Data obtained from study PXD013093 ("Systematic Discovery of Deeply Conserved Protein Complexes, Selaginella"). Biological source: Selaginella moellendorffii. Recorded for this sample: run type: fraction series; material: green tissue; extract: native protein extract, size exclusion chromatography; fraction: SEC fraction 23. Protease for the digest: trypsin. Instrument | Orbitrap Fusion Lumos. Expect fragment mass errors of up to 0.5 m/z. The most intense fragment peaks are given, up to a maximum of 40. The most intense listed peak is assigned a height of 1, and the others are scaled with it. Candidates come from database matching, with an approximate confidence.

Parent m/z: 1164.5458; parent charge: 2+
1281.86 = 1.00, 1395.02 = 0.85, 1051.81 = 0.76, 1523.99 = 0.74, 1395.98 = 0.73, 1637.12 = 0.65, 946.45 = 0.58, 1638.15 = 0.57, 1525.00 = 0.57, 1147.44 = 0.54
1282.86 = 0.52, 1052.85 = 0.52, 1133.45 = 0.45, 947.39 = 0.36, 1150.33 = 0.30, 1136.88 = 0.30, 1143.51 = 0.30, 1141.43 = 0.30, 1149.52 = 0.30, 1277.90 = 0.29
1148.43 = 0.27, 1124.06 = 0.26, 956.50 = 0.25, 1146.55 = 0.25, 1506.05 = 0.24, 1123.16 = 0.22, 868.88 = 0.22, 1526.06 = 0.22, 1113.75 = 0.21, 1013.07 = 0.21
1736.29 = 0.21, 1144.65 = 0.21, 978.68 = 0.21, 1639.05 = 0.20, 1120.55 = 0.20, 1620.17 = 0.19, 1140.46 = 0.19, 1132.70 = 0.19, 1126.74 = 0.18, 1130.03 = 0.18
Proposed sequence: SSESSDVLELDDSNFADEIKK
Estimated confidence: good, 85%
Lower-ranked matches: -
PTMs: none
Molecular formula: C97H154N24O42
Organism: Selaginella moellendorffii
Observed mass: 2327.077 Da
Termini: one end was not made by the enzyme
Order not fixed by the main ion series: S1-D6, S13-K21
Annotated peaks: 868.88 y15++, 1051.81 y9+, 1052.85 y9+ M+1, 1277.90 b12+, 1281.86 y11+, 1282.86 y11+ M+1, 1395.02 y12+, 1395.98 y12+ M+1, 1506.05 y13-H2O+, 1523.99 y13+, 1525.00 y13+ M+1, 1637.12 y14+, 1638.15 y14+ M+1, 1736.29 y15+